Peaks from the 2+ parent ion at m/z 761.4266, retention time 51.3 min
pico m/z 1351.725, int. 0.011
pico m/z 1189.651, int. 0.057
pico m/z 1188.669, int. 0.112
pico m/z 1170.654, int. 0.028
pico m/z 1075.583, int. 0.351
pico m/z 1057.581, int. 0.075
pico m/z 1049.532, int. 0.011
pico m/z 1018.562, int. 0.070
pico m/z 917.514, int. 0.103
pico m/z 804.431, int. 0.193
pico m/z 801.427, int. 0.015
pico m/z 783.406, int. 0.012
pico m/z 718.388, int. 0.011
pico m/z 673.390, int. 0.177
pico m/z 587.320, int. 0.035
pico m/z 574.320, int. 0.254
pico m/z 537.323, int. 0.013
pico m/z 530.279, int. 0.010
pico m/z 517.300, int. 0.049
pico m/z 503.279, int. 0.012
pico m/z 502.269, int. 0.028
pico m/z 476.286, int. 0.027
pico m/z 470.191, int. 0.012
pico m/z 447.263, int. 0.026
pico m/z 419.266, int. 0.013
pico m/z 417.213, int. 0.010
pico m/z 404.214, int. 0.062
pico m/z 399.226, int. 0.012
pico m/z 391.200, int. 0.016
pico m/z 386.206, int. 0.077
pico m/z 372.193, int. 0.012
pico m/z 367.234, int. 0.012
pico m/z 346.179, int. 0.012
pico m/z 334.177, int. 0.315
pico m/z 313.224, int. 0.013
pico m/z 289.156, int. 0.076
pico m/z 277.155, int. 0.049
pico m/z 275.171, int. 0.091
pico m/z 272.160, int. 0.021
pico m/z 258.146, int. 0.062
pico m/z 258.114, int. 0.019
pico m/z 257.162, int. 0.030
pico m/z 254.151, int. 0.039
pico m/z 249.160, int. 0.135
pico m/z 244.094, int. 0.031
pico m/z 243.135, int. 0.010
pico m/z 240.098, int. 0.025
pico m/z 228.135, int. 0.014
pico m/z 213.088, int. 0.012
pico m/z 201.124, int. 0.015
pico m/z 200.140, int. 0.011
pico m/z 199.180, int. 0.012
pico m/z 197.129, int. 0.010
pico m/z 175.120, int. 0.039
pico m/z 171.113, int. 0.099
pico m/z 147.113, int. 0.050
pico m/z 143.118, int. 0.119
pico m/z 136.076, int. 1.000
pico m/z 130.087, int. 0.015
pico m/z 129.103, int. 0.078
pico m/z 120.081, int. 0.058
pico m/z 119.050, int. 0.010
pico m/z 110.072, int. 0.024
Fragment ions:
147.113 y1
275.171 y2
404.214 y3
517.300 y4
574.320 y5
673.390 y6
804.431 y7
917.514 y8
1018.562 y9
1075.583 y10
1188.669 y11
1351.725 y12
171.113 b2
334.177 b3
447.263 b4
129.103 y1-H2O
130.087 y1-NH3
257.162 y2-H2O
258.146 y2-NH3
386.206 y3-H2O
1057.581 y10-H2O
1170.654 y11-H2O
587.320 b6-H2O
143.118 a2
419.266 a4
243.135 internal-LE
249.160 internal-LY-CO
254.151 internal-LGT-H2O
272.160 internal-LGT
277.155 internal-LY
346.179 internal-TLM
399.226 internal-VGLE
136.076 imm(Y)
Best hit: GLYLGTLMVGLEQK
Reliability: 50%
Close rivals: GLYLGTLMVGIEQK, probability 50%
Precursor neutral mass: 1520.839 Da

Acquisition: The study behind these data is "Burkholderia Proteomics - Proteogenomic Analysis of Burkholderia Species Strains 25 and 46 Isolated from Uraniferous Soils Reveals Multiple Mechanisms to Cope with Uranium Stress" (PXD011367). Organism: Burkholderia sp. H5.7(2011). Sample conditions: strain: SRS-46; genome: SAMN08567954; material: cells; treatment: untreated (no uranium); dose: 0 µM uranium; time: 1 day; medium: 4 M medium with 0.04% yeast extract. Proteolytic enzyme: trypsin. Measured on Q Exactive.